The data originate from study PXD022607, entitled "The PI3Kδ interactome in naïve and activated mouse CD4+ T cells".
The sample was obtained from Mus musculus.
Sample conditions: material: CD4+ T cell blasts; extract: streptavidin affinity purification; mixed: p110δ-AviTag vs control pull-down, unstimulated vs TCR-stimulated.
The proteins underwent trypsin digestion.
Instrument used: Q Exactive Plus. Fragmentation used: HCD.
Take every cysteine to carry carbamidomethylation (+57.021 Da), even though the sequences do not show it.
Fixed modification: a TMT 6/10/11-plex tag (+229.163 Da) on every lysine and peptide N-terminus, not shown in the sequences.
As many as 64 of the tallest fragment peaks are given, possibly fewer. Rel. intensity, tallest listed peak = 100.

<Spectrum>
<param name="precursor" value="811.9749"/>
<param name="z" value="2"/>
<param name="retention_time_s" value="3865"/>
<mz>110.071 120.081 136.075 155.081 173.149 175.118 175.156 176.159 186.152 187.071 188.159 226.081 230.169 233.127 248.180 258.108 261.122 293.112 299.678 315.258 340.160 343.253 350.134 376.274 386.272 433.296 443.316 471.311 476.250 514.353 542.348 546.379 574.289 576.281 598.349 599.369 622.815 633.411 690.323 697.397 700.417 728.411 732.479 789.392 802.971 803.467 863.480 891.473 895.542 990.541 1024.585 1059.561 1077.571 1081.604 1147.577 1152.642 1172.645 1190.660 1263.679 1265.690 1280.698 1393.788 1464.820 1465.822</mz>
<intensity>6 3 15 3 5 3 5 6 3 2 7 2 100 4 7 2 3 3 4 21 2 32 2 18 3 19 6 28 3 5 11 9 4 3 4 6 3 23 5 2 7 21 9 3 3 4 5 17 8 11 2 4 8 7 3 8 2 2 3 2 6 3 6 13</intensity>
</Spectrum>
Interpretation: LQAGEYVSLGK
Confidence: confident, 99%
Chemical formula: C68[13C]8H125N15[15N]2O21
Theoretical neutral mass: 1621.9445 Da
Precursor error: -5.7 ppm
Matched intensity: 78%
Stretches of unproven order: none
Ion assignments:
376.27  y1
433.30  y2
546.38  y3
633.41  y4
732.48  y5
895.54  y6
1024.59  y7
1081.60  y8
1152.64  y9
1280.70  y10
343.25  b1
471.31  b2
542.35  b3
599.37  b4
728.41  b5
891.47  b6
990.54  b7
1077.57  b8
1190.66  b9
1263.68  y10-NH3
1059.56  b8-H2O
1172.65  b9-H2O
315.26  a1
443.32  a2
514.35  a3
700.42  a5
863.48  a6
802.97  prec-H2O++
803.47  prec-NH3++
187.07  internal GE
258.11  internal AGE
293.11  internal EY
350.13  internal GEY
136.08  immonium Y
230.17  intact tag